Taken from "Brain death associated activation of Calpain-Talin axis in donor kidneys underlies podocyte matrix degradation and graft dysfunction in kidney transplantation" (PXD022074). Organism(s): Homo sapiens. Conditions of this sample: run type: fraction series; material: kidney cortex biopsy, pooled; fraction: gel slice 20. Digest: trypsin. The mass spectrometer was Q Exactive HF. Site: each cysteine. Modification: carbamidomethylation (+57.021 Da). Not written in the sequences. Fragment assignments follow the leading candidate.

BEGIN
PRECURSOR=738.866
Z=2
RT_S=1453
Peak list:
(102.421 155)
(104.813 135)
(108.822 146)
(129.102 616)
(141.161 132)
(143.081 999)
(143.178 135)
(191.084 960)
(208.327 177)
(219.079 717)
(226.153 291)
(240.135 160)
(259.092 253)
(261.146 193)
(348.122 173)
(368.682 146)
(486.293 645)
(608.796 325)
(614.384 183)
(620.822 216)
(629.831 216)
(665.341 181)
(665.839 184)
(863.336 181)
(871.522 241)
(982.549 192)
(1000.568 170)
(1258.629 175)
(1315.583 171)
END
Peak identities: a2+ = 191.084, b2+ = 219.079, y4+ = 486.293, b10++ = 608.796, int(KP) = 226.153, int(EE) = 259.092, y7+ = 871.522, y10++ = 629.831, y10-H2O++ = 620.822, y2+ = 261.146, y8-H2O+ = 982.549, b11++ M+1 = 665.839, y5+ = 614.384, b11++ = 665.341, b7+ = 863.336, b3+ = 348.122, y8+ = 1000.568
Candidate sequences:
- SMEEEKEKPKLE (very high, 99%)
Modifications: none
Elemental formula: C62H105N15O24S
Organism: Homo sapiens
Observed mass: 1475.717 Da